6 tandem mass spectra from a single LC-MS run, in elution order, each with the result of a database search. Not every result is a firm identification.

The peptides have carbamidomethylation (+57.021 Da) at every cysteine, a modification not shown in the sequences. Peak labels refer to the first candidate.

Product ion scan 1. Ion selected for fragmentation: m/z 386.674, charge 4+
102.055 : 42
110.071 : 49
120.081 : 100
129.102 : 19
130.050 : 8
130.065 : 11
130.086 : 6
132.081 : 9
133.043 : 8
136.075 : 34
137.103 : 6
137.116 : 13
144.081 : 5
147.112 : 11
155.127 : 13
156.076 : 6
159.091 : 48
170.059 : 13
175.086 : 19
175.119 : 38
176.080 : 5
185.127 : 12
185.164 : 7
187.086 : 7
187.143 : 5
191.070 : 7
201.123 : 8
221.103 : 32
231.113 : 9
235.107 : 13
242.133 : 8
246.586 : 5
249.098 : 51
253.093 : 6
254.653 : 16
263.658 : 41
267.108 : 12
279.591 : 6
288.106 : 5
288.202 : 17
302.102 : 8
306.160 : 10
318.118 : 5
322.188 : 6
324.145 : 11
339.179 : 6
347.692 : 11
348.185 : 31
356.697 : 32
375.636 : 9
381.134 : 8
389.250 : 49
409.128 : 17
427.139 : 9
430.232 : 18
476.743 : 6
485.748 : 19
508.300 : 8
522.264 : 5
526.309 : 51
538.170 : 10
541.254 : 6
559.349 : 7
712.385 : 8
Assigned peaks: y1 = 175.119 | y2 = 288.202 | y3 = 389.250 | y4 = 526.309 | y4^2 = 263.658 | y5 = 712.385 | y5^2 = 356.697 | y6^2 = 430.232 | b2 = 267.108 | b3 = 427.139 | y4-H2O = 508.300 | y4-H2O^2 = 254.653 | y5-H2O^2 = 347.692 | y5-NH3^2 = 348.185 | y7-H2O^2 = 485.748 | b2-H2O = 249.098 | b3-H2O = 409.128 | b4-H2O = 538.170 | a1 = 102.055 | internal WH = 324.145 | H immonium = 110.071 | F immonium = 120.081 | C(cam) immonium = 133.043 | W immonium = 159.091
Likeliest peptide: EHCEEFWHTIR
ID confidence: 0.99
Intensity explained: 64% | Backbone bonds with an ion: 8 of 10

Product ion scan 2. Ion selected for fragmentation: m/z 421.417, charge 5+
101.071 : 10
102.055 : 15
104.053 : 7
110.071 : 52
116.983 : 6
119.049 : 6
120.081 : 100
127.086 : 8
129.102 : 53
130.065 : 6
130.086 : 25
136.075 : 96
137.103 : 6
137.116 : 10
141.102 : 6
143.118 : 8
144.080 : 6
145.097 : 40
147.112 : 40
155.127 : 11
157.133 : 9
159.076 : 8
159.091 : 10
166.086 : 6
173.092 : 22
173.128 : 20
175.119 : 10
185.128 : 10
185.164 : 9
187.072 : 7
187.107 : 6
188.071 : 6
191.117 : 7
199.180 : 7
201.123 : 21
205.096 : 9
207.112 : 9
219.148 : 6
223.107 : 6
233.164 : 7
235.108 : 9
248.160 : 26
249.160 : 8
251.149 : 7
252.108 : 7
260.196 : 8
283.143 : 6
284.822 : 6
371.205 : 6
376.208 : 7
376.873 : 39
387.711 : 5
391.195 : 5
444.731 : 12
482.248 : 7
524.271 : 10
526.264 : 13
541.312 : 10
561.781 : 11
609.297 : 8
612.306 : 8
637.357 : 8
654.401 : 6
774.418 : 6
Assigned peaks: y1 = 147.112 | y2 = 248.160 | y4 = 524.271 | y5 = 637.357 | y6 = 774.418 | y6^2 = 387.711 | y7^2 = 444.731 | y8^2 = 526.264 | y9^2 = 561.781 | y10^2 = 612.306 | b2 = 173.092 | b7^2 = 391.195 | y1-H2O = 129.102 | y1-NH3 = 130.086 | b9-H2O^2 = 482.248 | a2 = 145.097 | internal AN(deam)-CO = 159.076 | internal VT-CO = 173.128 | internal AN(deam) = 187.072 | internal VT = 201.123 | internal AY-CO = 207.112 | internal AY = 235.108 | internal HL = 251.149 | internal NH = 252.108 | E immonium = 102.055 | H immonium = 110.071 | F immonium = 120.081 | Y immonium = 136.075
Likeliest peptide: TAN(deam)KDHLVTAYNHLFETK
ID confidence: 0.98
Intensity explained: 68% | Backbone bonds with an ion: 11 of 17

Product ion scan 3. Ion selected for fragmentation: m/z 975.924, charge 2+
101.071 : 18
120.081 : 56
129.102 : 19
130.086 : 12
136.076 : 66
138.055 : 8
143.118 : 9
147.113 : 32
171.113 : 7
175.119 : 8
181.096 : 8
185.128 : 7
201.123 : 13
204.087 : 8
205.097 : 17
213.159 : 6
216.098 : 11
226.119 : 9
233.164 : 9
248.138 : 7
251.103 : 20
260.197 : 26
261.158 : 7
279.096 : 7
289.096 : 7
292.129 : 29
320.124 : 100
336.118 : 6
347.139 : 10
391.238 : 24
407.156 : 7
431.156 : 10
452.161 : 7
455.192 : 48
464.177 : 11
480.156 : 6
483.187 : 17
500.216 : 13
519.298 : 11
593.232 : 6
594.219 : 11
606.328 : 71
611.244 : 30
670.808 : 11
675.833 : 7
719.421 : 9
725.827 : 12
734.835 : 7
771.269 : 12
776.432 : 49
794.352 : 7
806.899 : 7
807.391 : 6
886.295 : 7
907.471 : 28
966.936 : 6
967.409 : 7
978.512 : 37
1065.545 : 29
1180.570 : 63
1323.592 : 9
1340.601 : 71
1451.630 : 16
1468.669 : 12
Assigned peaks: y1 = 147.113 | y2 = 260.197 | y3 = 391.238 | y4 = 519.298 | y5 = 606.328 | y7 = 776.432 | y8 = 907.471 | y9 = 978.512 | y10 = 1065.545 | y11 = 1180.570 | y12 = 1340.601 | y12^2 = 670.808 | y13 = 1468.669 | y13^2 = 734.835 | b2 = 205.097 | b3 = 320.124 | b4 = 483.187 | b5 = 611.244 | b6 = 771.269 | b7 = 886.295 | y1-H2O = 129.102 | y1-NH3 = 130.086 | y13-NH3 = 1451.630 | y13-H2O^2 = 725.827 | b5-H2O = 593.232 | b5-NH3 = 594.219 | a3 = 292.129 | a4 = 455.192 | precursor-NH3^2 = 967.409 | internal GI-CO = 143.118 | internal GI = 171.113 | internal IS = 201.123 | internal SQ = 216.098 | internal DY-CO = 251.103 | internal DY = 279.096 | internal QC = 289.096 | internal GDY = 336.118 | internal SQM = 347.139 | internal DYQ = 407.156 | internal YQC = 452.161 | internal GDYQ = 464.177 | Q immonium = 101.071 | F immonium = 120.081 | Y immonium = 136.076
Likeliest peptide: FGDYQCN(deam)SAMGISQMLK
ID confidence: 0.99
Intensity explained: 87% | Backbone bonds with an ion: 14 of 16

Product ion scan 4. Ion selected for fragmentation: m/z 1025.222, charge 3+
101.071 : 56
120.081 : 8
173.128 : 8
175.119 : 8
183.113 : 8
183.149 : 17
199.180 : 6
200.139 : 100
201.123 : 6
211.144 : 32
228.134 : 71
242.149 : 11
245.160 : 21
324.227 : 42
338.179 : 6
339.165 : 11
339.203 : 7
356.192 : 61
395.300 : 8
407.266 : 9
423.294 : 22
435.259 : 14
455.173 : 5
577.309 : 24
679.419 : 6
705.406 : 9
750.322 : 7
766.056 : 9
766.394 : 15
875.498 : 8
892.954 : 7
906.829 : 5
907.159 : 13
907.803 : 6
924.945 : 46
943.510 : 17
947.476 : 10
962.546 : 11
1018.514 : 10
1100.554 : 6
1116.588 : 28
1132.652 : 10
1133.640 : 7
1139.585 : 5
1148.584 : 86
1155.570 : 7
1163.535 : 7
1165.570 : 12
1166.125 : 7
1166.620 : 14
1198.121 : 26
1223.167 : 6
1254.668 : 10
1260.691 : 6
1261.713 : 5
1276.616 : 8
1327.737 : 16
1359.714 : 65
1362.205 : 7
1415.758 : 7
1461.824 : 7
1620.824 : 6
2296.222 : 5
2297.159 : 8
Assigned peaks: y1 = 175.119 | y5 = 577.309 | y6 = 705.406 | y8 = 875.498 | y9 = 962.546 | y11 = 1132.652 | y12 = 1260.691 | y21^2 = 1148.584 | y22^2 = 1198.121 | y23^2 = 1254.668 | y25^2 = 1359.714 | b2 = 228.134 | b3 = 356.192 | b6 = 679.419 | y21-CH4SO^2 = 1116.588 | y21-H2O^2 = 1139.585 | y22-CH4SO^2 = 1166.125 | y25-CH4SO^2 = 1327.737 | b3-H2O = 338.179 | b3-NH3 = 339.165 | a2 = 200.139 | internal SL-CO = 173.128 | internal SL-H2O = 183.113 | internal PI-CO = 183.149 | internal SL = 201.123 | internal PI = 211.144 | internal IQ = 242.149 | internal PII = 324.227 | internal IQP = 339.203 | internal PIIV = 423.294 | Q immonium = 101.071 | F immonium = 120.081 | y22-CH4SO^2 13C = 1166.620
Likeliest peptide: NIQPIIVPGM(ox)LEYESLQGISGLKPTGFR
ID confidence: 0.90
Intensity explained: 72% | Backbone bonds with an ion: 12 of 27

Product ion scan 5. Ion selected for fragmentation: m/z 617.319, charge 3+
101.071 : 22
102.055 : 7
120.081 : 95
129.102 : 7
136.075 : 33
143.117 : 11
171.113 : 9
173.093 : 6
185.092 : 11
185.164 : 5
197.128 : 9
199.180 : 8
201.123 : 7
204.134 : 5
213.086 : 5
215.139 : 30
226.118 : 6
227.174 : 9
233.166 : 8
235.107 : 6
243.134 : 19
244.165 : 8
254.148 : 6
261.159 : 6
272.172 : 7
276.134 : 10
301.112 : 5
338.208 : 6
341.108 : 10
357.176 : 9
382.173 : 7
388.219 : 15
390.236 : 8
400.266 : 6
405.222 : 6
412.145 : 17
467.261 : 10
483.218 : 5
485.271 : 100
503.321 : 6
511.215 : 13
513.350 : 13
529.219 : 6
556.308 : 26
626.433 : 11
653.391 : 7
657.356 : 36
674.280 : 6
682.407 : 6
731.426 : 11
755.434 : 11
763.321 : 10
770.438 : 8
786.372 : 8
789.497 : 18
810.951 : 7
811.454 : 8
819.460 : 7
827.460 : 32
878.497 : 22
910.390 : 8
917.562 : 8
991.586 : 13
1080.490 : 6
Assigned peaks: y4 = 388.219 | y5 = 485.271 | y6 = 556.308 | y7 = 657.356 | y8 = 770.438 | y9 = 827.460 | b5 = 529.219 | b7 = 763.321 | b8 = 910.390 | b10 = 1080.490 | y1-H2O = 129.102 | y5-H2O = 467.261 | y9-H2O^2 = 405.222 | b3-H2O = 341.108 | b4-H2O = 412.145 | b5-H2O = 511.215 | b6-H2O = 674.280 | a1 = 102.055 | internal AV-CO = 143.117 | internal AV = 171.113 | internal TA = 173.093 | internal LT-H2O = 197.128 | internal LT = 215.139 | internal FL-CO = 233.166 | internal YA = 235.107 | internal FL = 261.159 | internal N(deam)NA = 301.112 | internal YAF = 382.173 | F immonium = 120.081 | Y immonium = 136.075
Likeliest peptide: EN(deam)NAVYAFLGLTAPPGSK
ID confidence: 0.50
Close rivals: ENN(deam)AVYAFLGLTAPPGSK, probability 0.50

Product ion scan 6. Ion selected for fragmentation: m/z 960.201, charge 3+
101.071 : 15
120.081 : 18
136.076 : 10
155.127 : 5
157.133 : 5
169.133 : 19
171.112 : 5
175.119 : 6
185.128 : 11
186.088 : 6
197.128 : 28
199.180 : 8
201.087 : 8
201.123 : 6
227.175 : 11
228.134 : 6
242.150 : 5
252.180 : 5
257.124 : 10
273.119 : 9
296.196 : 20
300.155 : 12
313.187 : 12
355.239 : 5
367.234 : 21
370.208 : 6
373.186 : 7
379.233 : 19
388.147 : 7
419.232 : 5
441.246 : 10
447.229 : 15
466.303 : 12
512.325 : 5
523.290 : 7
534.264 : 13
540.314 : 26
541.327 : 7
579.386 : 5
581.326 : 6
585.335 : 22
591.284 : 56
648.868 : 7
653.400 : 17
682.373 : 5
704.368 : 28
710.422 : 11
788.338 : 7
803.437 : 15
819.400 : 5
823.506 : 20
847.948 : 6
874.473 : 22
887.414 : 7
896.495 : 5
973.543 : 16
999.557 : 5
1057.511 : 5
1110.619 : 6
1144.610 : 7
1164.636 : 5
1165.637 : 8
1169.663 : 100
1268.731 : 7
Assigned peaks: y1 = 175.119 | y5 = 447.229 | y6 = 534.264 | y7 = 591.284 | y8 = 704.368 | y9 = 803.437 | y10 = 874.473 | y11 = 973.543 | y13 = 1169.663 | y13^2 = 585.335 | y14 = 1268.731 | b2 = 185.128 | b3 = 313.187 | b4 = 441.246 | b5 = 540.314 | b6 = 653.400 | b7 = 710.422 | b8 = 823.506 | b11 = 1110.619 | y4-NH3 = 373.186 | b5-NH3 = 523.290 | a2 = 157.133 | internal VP-CO = 169.133 | internal LG = 171.112 | internal GQ = 186.088 | internal VP = 197.128 | internal EA = 201.087 | internal LS = 201.123 | internal QV = 228.134 | internal LQ = 242.150 | internal QQ = 257.124 | internal SGQ = 273.119 | internal VPV = 296.196 | internal ALD = 300.155 | internal PVVA = 367.234 | internal LQQ = 370.208 | internal DSGQ = 388.147 | internal PVVAV = 466.303 | internal PVVAVL = 579.386 | Q immonium = 101.071
Likeliest peptide: ALQQVLGLSEALDSGQVPVVAVLGSGGGTR
ID confidence: 0.99
Intensity explained: 78% | Backbone bonds with an ion: 18 of 29

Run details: Sample origin: Homo sapiens. Sample conditions: material: prostate tissue (FFPE radical prostatectomy); extract: whole cell protein extract, SAX fractionated; method: Super-SILAC spike-in reference, Q Exactive. enzyme=trypsin. Dissociation method: HCD.